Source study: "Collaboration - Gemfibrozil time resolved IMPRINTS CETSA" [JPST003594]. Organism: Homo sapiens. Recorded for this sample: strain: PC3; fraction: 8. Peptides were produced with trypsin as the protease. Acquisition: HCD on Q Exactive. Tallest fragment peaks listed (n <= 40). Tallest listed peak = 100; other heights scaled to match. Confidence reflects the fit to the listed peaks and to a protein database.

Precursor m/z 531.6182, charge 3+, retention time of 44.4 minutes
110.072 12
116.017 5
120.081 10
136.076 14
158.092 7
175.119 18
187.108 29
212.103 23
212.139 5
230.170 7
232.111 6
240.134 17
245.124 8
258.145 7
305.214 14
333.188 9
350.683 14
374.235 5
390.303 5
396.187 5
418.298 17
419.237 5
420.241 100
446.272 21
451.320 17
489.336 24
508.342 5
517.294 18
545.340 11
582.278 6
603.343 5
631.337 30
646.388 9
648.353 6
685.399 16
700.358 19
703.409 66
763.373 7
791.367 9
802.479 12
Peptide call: [TMTpro]-DPNC[Carbamidomethyl]VGTVLASR (prob. 99%)
Mods: a TMTpro tag on the N-terminus and carbamidomethylation on C4
Theoretical neutral mass: 1591.8313 Da
Intensity explained: 66%
From protein: DAZ-associated protein 1 (DAZAP1, Q96EP5)
Location: 60-71
Taxon: Homo sapiens
Measured neutral mass: 1591.833 Da
Order not shown by the fragments: A10-S11
Peak annotations: 175.119 -> y1+; 333.188 -> y3+; 446.272 -> y4+; 545.340 -> y5+; 646.388 -> y6+; 703.409 -> y7+; 802.479 -> y8+; 420.241 -> b1+; 517.294 -> b2+; 631.337 -> b3+; 791.367 -> b4+; 158.092 -> y1-NH3+; 245.124 -> y2-NH3+; 685.399 -> y7-H2O+; 603.343 -> a3+; 763.373 -> a4+; 212.103 -> PN internal; 240.134 -> VGT-H2O internal; 258.145 -> VGT internal; 305.214 -> tag ion